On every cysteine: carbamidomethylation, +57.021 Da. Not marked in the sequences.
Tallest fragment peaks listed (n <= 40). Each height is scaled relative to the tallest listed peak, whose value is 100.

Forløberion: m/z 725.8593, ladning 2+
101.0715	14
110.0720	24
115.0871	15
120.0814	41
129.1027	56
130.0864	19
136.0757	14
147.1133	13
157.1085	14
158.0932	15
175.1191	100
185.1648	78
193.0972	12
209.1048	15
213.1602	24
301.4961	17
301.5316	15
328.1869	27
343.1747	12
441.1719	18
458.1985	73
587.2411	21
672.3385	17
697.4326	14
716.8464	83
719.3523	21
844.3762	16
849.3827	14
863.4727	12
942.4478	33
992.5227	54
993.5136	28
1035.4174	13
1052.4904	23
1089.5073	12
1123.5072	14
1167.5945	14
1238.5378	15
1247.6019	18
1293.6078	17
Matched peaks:
716.8464,p-H2O++
185.1648,a2
129.1027,y1-H2O
120.0814,F immonium
328.1869,b3
213.1602,b2
110.0720,H immonium
1052.4904,y10
719.3523,y7
130.0864,y1-NH3
1238.5378,y12
136.0757,Y immonium
1123.5072,y11
147.1133,y1
Suggested sequence: LVDAGFESGHAYGK (confidence 0.90)
Molecular formula: C65H95N17O21
Precursor error: +10.5 ppm
Share of listed intensity explained: 43%
Cleavages seen: 5 of 13
From protein: assimilatory sulfite reductase (ferredoxin) (nirB, A0ABY6IL03)
Protein positions: 632-645
Organism: Streptomyces peucetius
Neutral mass: 1449.704 Da
Order not shown by the fragments: L1-V2, G5-E7, S8-G13

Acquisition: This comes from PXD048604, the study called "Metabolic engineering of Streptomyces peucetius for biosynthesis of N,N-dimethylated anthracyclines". This one is from Streptomyces peucetius subsp. caesius. Protease: trypsin. Mass spectrometer Q Exactive HF, fragmentation HCD.